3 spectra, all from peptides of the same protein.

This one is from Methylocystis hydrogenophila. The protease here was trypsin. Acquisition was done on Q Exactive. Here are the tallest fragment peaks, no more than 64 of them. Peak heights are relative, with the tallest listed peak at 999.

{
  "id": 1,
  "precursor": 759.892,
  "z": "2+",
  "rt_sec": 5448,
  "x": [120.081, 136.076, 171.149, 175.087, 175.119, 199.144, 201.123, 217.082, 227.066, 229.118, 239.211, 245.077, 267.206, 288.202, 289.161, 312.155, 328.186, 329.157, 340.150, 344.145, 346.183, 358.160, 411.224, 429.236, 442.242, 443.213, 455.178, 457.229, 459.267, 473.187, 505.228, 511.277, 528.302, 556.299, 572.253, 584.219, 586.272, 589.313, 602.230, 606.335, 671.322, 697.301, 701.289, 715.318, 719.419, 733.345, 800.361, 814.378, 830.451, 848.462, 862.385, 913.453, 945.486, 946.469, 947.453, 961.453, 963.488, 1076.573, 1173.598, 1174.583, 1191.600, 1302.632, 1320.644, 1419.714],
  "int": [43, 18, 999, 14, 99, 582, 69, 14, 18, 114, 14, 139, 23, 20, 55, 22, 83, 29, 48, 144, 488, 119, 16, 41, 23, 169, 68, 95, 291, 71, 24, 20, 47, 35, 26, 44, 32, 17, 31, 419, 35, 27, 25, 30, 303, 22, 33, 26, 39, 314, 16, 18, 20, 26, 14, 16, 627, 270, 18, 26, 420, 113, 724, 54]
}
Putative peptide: VVEDLDELFIGNR (confidence 99%)
Interpreted peaks:
m/z 120.081: Imm-F
m/z 171.149: a2
m/z 175.119: y1
m/z 199.144: b2
m/z 201.123: int VE-CO
m/z 217.082: int ED-CO
m/z 227.066: int ED-H2O
m/z 229.118: int VE
m/z 245.077: int ED
m/z 289.161: y2
m/z 328.186: b3
m/z 329.157: y3-NH3
m/z 340.150: int EDL-H2O
m/z 344.145: int VED
m/z 346.183: y3
m/z 358.160: int EDL
m/z 442.242: y4-NH3
m/z 443.213: b4
m/z 457.229: int VEDL
m/z 459.267: y4
m/z 473.187: int EDLD
m/z 505.228: int DELF
m/z 528.302: a5
m/z 556.299: b5
m/z 589.313: y5-NH3
m/z 606.335: y5
m/z 671.322: b6
m/z 719.419: y6
m/z 800.361: b7
m/z 830.451: y7-H2O
m/z 848.462: y7
m/z 913.453: b8
m/z 945.486: y8-H2O
m/z 946.469: y8-NH3
m/z 963.488: y8
m/z 1076.573: y9
m/z 1173.598: b10
m/z 1174.583: y10-NH3
m/z 1191.600: y10
m/z 1302.632: y11-H2O
m/z 1320.644: y11
m/z 1419.714: y12

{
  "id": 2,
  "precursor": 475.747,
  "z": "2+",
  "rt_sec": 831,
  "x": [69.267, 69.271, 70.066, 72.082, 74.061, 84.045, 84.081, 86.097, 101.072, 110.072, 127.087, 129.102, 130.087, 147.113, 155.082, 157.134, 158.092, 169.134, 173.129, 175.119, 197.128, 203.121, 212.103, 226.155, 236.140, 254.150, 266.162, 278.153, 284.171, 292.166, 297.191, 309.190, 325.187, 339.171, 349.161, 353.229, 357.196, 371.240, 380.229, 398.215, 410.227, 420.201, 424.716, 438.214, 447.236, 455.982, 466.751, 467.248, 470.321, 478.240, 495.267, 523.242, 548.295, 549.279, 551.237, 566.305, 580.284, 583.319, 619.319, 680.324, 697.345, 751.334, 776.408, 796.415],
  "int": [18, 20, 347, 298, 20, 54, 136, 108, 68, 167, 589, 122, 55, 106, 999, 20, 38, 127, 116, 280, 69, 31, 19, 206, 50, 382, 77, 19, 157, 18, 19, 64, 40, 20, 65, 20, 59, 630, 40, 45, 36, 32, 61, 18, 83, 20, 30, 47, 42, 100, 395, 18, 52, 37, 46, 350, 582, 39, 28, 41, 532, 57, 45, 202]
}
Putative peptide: GPVMAPNHK (confidence 99%)
Interpreted peaks:
m/z 70.066: Imm-P
m/z 72.082: Imm-V
m/z 84.081: Imm-K-NH3
m/z 110.072: Imm-H
m/z 127.087: a2
m/z 129.102: y1-H2O
m/z 130.087: y1-NH3
m/z 147.113: y1
m/z 155.082: b2
m/z 169.134: int PV-CO
m/z 197.128: int PV
m/z 212.103: int PN
m/z 226.155: a3
m/z 236.140: b3-H2O
m/z 254.150: b3
m/z 266.162: y2-H2O
m/z 284.171: y2
m/z 349.161: int PNH
m/z 398.215: y3
m/z 420.201: int APNH
m/z 438.214: b5-H2O
m/z 447.236: y8^2
m/z 478.240: y4-NH3
m/z 495.267: y4
m/z 549.279: y5-NH3
m/z 566.305: y5
m/z 680.324: y6-NH3
m/z 697.345: y6
m/z 796.415: y7

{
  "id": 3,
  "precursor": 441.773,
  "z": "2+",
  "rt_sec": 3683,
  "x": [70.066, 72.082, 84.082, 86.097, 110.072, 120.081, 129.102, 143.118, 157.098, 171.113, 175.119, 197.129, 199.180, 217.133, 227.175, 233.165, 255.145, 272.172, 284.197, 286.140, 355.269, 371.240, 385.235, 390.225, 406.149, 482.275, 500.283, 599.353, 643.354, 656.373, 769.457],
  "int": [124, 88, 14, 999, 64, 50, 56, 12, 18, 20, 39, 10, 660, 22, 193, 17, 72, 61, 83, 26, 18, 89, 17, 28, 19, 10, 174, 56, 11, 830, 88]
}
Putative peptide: LLGVEVPR (confidence 99%)
Interpreted peaks:
m/z 70.066: Imm-P
m/z 72.082: Imm-V
m/z 86.097: Imm-L/I
m/z 129.102: int GV-CO
m/z 143.118: int LG-CO
m/z 157.098: int GV
m/z 171.113: int LG
m/z 175.119: y1
m/z 197.129: int VP
m/z 199.180: a2
m/z 227.175: b2
m/z 255.145: y2-NH3
m/z 272.172: y2
m/z 284.197: b3
m/z 286.140: int GVE
m/z 371.240: y3
m/z 385.235: y7^2
m/z 482.275: y4-H2O
m/z 500.283: y4
m/z 599.353: y5
m/z 656.373: y6
m/z 769.457: y7

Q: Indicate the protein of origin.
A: NADH-quinone oxidoreductase subunit D (nuoD, A0ABX6EFX7, Methylocystis rosea).

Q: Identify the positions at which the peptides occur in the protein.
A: LLGVEVPR (97-104), VVEDLDELFIGNR (193-205), GPVMAPNHK (297-305).

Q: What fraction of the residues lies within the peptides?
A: Coverage: 30 of 406 residues, 7%.